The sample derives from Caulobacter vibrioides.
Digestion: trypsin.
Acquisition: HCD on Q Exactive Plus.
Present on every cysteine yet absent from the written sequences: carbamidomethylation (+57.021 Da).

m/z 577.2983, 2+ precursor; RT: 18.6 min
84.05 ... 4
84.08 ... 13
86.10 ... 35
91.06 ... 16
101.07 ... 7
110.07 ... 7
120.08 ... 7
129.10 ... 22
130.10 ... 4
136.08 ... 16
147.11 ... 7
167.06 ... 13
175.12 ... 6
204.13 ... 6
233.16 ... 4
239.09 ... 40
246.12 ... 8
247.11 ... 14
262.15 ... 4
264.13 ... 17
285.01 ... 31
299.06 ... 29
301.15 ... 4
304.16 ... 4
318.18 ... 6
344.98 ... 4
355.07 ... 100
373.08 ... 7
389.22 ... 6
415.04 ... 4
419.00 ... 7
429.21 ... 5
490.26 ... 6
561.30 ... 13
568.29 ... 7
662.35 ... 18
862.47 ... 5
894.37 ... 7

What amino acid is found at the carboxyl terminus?
Lysine, i.e. K.

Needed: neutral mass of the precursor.
Result 1152.582 Da; calc: (m/z − 1.00728) × 2.

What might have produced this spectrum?
QYSLTATANGK
Conf.: 0.99

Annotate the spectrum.
147.11 = y1 +K; 204.13 = y2 +G; 318.18 = y3 +N; 389.22 = y4 +A; 490.26 = y5 +T; 561.30 = y6 +A; 662.35 = y7 +T; 862.47 = y9 +SL; 129.10 = y1-18; 301.15 = y3-17; 101.07 = a1; 264.13 = a2; 568.29 = precursor-18^2; 84.05 = imm(Q-17); 84.08 = imm(K-17); 86.10 = imm(L/I); 136.08 = imm(Y)

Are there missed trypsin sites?
Missed sites: 0.

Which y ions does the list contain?
y1, y2, y3, y4, y5, y6, y7 and y9.

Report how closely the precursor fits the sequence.
Theoretical m/z 577.2960; mass error +3.9 ppm.

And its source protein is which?
Myo-inositol-hexaphosphate 3-phosphohydrolase (CCNA_01353, A0A0H3C7P7), residues 494 to 504.